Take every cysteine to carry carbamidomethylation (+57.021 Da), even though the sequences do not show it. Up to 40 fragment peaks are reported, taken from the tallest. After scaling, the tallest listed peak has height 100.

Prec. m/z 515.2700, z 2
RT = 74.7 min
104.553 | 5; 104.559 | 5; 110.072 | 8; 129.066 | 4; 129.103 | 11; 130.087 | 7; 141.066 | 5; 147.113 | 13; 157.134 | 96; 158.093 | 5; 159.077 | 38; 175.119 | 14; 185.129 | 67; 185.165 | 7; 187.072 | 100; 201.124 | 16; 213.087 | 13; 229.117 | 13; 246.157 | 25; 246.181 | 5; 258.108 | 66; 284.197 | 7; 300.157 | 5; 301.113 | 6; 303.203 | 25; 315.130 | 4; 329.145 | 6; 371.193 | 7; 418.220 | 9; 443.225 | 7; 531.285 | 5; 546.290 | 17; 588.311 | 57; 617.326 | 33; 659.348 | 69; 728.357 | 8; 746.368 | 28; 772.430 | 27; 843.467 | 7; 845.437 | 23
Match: DAALAGGVEAR 0.99
Calculated monoisotopic mass: 1028.5251 Da | Matched intensity: 53% | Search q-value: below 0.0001 | Taxon: Bordetella bronchiseptica
Annotated peaks:
129.066	internal AG
158.093	y1-17
159.077	a2
175.119	y1
187.072	b2
201.124	internal VE-28
229.117	internal VE
246.157	y2
258.108	b3
300.157	internal VEA
371.193	b4
531.285	y5
588.311	y6
659.348	y7
772.430	y8
843.467	y9
Further peaks fit a co-eluting peptide: ALVEAGADGVK, charge 2, m/z 515.28; its peaks: y1 147.113, b2 185.129, y2 246.181, b3 284.197, y3 303.203, y6 546.290, y7 617.326, y8 746.368, y9 845.437

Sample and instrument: This sample is of Bordetella bronchiseptica origin. Experimental condition: material: cells; medium: Stainer-Scholte medium. Digestion of the proteins employed trypsin. The instrument in this experiment was Q Exactive.